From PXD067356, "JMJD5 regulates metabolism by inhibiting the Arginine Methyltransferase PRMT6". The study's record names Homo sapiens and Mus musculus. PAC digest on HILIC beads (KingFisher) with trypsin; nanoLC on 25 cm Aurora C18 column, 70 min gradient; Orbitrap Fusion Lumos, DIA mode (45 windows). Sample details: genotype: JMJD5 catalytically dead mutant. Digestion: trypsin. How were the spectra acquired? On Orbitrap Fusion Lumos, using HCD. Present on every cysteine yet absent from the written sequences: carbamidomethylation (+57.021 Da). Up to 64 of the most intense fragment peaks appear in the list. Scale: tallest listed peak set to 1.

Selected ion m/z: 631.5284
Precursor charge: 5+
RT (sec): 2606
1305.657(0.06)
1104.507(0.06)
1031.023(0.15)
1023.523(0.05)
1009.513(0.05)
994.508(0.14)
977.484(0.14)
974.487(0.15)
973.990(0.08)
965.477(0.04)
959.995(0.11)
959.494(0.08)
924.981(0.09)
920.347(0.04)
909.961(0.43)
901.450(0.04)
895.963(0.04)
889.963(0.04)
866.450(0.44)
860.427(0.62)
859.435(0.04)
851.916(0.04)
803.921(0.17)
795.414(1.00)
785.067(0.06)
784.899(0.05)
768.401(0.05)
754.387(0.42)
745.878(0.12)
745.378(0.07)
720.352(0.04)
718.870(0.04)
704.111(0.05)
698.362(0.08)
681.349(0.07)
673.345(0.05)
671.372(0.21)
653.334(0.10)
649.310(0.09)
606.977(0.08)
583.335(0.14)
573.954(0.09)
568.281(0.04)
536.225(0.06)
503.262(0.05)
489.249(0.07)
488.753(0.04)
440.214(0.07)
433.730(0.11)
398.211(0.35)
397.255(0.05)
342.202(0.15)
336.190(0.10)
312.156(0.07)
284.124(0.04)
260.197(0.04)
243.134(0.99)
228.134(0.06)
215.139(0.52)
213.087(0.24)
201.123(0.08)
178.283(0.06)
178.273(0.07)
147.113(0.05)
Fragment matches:
147.11 y1 +K
260.20 y2 +L
397.26 y3 +H
583.34 y4 +W
698.36 y5 +D
795.41 y6 +P
398.21 y6++
866.45 y7 +A
433.73 y7++
994.51 y8 +Q
1305.66 y11 +PDV
653.33 y11++
745.88 y13++ +NA
243.13 b2 +LE
342.20 b3 +V
924.98 b17++
1031.02 b19++ +PD
965.48 b26+++
977.48 y8-NH3
488.75 y8-H2O++
489.25 y8-NH3++
215.14 a2
213.09 int(PD)
228.13 int(NI)
284.12 int(APD)
312.16 int(VPD)
440.21 int(PDVQ)
536.23 int(PDWH)
649.31 int(PDWHL)
Likeliest peptide: LEVPDMNIRGPKVDVNAPDVQAPDWHLK, 90%
PTMs: none
Molecular formula: C140H221N39O42S
Calculated mass: 3152.6077 Da
Share of listed intensity explained: 60%
Observed mass: 3152.606 Da
Residues the ladder does not order: L1-E2, P4-V15, N16-A17, P18-D19